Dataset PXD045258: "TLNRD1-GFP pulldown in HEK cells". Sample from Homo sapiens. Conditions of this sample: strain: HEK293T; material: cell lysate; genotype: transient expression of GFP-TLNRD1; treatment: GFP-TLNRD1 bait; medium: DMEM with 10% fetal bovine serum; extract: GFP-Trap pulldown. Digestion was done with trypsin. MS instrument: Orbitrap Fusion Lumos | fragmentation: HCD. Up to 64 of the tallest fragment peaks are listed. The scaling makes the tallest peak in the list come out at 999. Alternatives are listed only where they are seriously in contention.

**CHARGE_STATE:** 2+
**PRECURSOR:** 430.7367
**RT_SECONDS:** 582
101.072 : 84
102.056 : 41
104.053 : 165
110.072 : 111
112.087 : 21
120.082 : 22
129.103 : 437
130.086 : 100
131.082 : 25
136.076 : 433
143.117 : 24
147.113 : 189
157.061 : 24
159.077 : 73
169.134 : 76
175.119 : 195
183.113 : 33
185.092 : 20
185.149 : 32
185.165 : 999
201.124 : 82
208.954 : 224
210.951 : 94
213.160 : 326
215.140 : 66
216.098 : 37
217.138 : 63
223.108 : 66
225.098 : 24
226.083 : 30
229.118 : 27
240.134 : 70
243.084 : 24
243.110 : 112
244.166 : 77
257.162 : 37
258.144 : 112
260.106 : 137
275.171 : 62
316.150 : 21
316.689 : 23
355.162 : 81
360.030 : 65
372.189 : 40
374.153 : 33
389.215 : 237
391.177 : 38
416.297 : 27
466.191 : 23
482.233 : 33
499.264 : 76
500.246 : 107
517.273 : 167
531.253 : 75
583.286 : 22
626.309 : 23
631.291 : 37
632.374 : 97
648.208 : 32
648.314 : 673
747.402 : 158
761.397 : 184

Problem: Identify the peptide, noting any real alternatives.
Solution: {"VLMQNQK": 0.99}

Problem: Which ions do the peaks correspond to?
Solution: {"101.072": "imm. Q", "104.053": "imm. M", "129.103": "y1-H2O", "130.086": "y1-NH3", "147.113": "y1", "185.165": "a2", "213.160": "b2", "243.110": "int. QN", "257.162": "y2-H2O", "258.144": "y2-NH3", "260.106": "int. MQ", "275.171": "y2", "316.150": "y5-NH3++", "372.189": "y3-NH3", "389.215": "y3", "499.264": "y4-H2O", "500.246": "y4-NH3", "517.273": "y4", "631.291": "y5-NH3", "648.314": "y5", "761.397": "y6"}

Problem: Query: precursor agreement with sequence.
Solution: A theoretical m/z of 430.7366 puts the error at +0.3 ppm.

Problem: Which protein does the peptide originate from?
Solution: Proliferation marker protein Ki-67 (MKI67, P46013), residues 3181 to 3187.